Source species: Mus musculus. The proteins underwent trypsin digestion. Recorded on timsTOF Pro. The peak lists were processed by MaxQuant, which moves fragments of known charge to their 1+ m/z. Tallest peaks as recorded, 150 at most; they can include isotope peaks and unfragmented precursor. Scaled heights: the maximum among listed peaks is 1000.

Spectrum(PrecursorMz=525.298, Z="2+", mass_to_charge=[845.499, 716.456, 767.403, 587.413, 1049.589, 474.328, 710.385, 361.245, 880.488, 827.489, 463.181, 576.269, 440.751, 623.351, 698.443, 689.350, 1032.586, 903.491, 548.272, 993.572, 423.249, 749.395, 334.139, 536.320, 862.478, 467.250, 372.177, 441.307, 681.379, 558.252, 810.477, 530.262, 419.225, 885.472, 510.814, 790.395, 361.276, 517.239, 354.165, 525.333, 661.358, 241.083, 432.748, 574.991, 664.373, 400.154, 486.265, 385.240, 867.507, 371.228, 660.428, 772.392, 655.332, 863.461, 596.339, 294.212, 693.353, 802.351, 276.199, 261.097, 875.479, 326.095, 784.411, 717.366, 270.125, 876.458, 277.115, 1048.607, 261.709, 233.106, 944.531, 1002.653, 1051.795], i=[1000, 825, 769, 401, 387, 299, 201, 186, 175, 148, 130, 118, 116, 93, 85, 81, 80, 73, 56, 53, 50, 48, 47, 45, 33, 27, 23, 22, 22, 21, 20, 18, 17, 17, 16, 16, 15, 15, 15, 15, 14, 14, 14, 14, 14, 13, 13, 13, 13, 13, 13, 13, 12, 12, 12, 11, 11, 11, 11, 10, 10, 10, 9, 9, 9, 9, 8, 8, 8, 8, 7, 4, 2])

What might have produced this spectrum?
GFEEIIK[+86.0368]K - fairly high, 85%

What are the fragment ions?
- y4++, 294.212
- b3, 334.139
- int(EEI-H2O), 354.165
- y2, 361.245
- int(EEI), 372.177
- y6++, 423.249
- int(IIK[+86.0368]), 441.307
- b4, 463.181
- y3, 474.328
- a5, 548.272
- b5-H2O, 558.252
- b5, 576.269
- y4, 587.413
- a6, 661.358
- b6, 689.350
- y5-H2O, 698.443
- y5, 716.456
- y6-H2O, 827.489
- y6, 845.499
- b7-H2O, 885.472
- b7, 903.491
- precursor, 1049.589

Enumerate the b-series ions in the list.
b3, b4, b5, b6 and b7.

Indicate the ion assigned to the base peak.
The peak at m/z 845.499 is y6: the last 6 residues (EEIIKK), charge 1+.